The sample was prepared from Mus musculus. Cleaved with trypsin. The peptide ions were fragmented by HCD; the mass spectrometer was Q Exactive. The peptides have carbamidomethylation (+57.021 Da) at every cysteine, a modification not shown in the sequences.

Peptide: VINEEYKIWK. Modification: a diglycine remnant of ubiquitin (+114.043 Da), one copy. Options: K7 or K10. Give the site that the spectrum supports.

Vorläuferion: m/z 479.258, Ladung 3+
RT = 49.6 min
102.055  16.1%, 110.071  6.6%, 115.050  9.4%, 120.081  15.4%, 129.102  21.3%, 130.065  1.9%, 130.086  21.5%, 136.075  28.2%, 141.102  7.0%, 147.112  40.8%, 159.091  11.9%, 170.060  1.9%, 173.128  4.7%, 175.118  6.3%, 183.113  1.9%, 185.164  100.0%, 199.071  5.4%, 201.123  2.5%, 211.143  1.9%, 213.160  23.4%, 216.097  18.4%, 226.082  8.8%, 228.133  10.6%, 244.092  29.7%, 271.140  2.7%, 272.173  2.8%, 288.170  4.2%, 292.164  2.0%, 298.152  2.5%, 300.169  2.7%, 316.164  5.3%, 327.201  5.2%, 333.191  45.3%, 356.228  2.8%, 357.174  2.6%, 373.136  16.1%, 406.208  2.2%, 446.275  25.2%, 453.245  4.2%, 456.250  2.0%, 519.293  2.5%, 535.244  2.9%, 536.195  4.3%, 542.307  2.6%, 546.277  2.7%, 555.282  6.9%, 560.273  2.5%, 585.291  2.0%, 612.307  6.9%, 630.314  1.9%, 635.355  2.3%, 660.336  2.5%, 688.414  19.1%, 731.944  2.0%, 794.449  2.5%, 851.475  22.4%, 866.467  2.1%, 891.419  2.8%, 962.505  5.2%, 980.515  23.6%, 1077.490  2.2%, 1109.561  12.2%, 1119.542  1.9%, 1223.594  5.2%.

The location is K7: VINEEYK[GG]IWK. The assignment to K7 agrees with y1 at 147.112, y2 at 333.191 and y3 at 446.275, while the assignment to K10 does not.

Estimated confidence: very strong
Fragment assignments: 102.055 imm E; 129.102 y1-H2O; 130.086 y1-NH3; 136.075 imm Y; 147.112 y1; 159.091 imm W; 185.164 a2; 213.160 b2; 216.097 int(NE-CO); 226.082 int(NE-H2O); 228.133 int(IN); 244.092 int(NE); 272.173 int(IW-CO); 300.169 int(IW); 316.164 y2-NH3; 327.201 b3; 333.191 y2; 356.228 int(K[GG]I); 357.174 int(INE); 373.136 int(NEE); 406.208 int(YK[GG]); 446.275 y3; 456.250 b4; 519.293 int(YK[GG]I); 536.195 int(NEEY); 542.307 int(K[GG]IW); 546.277 y7-H2O^2; 555.282 y7^2; 585.291 b5; 612.307 y8^2; 660.336 y9-NH3^2; 688.414 y4; 851.475 y5; 962.505 y6-H2O; 980.515 y6; 1109.561 y7; 1223.594 y8